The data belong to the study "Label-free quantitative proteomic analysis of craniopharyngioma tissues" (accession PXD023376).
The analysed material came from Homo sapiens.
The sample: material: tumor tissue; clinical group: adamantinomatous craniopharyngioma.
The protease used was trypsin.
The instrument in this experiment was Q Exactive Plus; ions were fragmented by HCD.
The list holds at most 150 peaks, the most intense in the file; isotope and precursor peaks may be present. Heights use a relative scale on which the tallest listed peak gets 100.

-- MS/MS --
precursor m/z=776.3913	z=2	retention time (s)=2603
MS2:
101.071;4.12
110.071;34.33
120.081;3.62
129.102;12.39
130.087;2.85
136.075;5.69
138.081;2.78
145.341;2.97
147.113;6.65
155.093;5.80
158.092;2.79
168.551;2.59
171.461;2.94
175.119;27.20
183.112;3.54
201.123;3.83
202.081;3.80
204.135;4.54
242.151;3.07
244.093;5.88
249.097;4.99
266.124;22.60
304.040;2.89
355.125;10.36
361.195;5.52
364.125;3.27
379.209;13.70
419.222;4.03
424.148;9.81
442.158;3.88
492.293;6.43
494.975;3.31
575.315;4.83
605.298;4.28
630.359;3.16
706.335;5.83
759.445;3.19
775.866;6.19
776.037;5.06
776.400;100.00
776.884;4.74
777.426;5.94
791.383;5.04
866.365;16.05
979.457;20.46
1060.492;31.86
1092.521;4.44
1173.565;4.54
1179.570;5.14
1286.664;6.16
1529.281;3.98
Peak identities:
y_1: 175.119
y_5: 575.315
y_7: 791.383
y_10: 1060.492
y_11: 1173.565
y_12: 1286.664
b_2: 266.124
b_3: 379.209
b_4: 492.293
y_1-NH3: 158.092
b_2-NH3: 249.097
b_3-H2O: 361.195
internal QI: 242.151
Imm-Q: 101.071
Imm-H: 110.071
Proposed sequence: HQILPGN[Deamidated]TDSAEIR - strong
Chemical formula: C65H106N20O24
Calculated mass: 1550.7689 Da
Error: -0.5 ppm
Share of listed intensity explained: 37%
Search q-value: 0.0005
Observed mass: 1550.768 Da
Stretches of unproven order: H1-Q2, P5-N7, T8-D9, S10-I13